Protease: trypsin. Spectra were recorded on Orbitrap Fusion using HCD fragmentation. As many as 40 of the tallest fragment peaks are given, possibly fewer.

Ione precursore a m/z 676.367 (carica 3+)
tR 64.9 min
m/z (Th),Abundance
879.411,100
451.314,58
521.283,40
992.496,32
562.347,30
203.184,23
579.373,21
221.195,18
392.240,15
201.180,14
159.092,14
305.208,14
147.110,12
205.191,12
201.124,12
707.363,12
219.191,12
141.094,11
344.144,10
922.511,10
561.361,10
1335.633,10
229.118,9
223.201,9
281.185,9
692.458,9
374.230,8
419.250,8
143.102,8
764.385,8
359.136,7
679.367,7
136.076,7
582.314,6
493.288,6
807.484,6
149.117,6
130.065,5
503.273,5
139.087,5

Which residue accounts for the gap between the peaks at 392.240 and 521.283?
Gap of 129.043 observed, consistent with residue mass 129.043 for glutamate (E).

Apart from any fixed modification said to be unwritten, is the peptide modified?
The answer is yes: an iTRAQ 8-plex tag on the N-terminus, deamidation on N8 and an iTRAQ 8-plex tag on K12.

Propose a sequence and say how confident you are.
(itraq8)-SEWGDLLN(deam)DLQK(itraq8)
P(correct): 99%

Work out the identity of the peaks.
b5: 879.411
y1: 451.314
b2: 521.283
b6: 992.496
y2-NH3: 562.347
y2: 579.373
b1: 392.240
W immonium: 159.092
internal-DL-CO: 201.124
b3: 707.363
internal-LN(deam)D: 344.144
y5: 922.511
y2-H2O: 561.361
b9: 1335.633
internal-DL: 229.118
y3: 692.458
b4: 764.385
internal-WGD: 359.136
a3: 679.367
a2: 493.288
y4: 807.484
b2-H2O: 503.273

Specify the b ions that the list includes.
b1, b2, b3, b4, b5, b6 and b9.

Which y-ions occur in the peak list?
y1, y2, y3, y4 and y5.

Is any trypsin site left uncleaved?
The peptide contains none.

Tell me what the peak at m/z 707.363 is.
The peak at m/z 707.363 is the ion b3, which here means the first 3 residues (SEW), charge 1+.